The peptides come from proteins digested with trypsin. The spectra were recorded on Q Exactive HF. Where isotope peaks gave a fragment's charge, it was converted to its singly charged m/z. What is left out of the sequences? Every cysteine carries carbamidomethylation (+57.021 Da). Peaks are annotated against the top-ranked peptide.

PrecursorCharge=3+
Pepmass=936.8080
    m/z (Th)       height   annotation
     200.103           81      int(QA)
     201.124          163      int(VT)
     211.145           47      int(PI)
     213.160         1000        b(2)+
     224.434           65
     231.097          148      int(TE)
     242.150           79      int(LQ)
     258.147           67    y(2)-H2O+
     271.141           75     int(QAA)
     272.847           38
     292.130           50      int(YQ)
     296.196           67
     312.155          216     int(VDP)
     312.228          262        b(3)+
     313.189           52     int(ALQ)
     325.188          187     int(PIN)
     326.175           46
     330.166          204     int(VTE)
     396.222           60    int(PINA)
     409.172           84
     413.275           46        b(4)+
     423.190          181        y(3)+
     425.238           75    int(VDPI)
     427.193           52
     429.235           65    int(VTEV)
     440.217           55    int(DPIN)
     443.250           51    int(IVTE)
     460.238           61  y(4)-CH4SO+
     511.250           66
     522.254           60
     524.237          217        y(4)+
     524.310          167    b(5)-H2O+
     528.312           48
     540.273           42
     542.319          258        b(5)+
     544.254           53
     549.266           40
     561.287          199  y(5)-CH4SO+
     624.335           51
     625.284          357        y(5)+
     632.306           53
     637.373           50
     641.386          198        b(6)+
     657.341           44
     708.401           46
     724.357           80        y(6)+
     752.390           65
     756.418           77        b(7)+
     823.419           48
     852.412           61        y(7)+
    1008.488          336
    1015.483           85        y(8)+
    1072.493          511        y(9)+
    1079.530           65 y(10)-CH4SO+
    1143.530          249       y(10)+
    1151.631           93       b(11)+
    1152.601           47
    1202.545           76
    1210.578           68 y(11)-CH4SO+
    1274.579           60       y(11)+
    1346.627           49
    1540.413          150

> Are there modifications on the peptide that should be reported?
Yes, as follows: oxidation on M24.

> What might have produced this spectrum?
VIVTEVDPINALQAAMAGYQVTTM[+15.9949]EK
Confidence: near certain, 99%

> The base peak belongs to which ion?
For m/z 213.160, the assignment is b(2)+: the first 2 residues (VI), charge 1+.

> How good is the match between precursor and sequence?
Calculated m/z 936.8101 implies an error of -2.3 ppm.

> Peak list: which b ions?
b2, b3, b4, b5, b6, b7 and b11.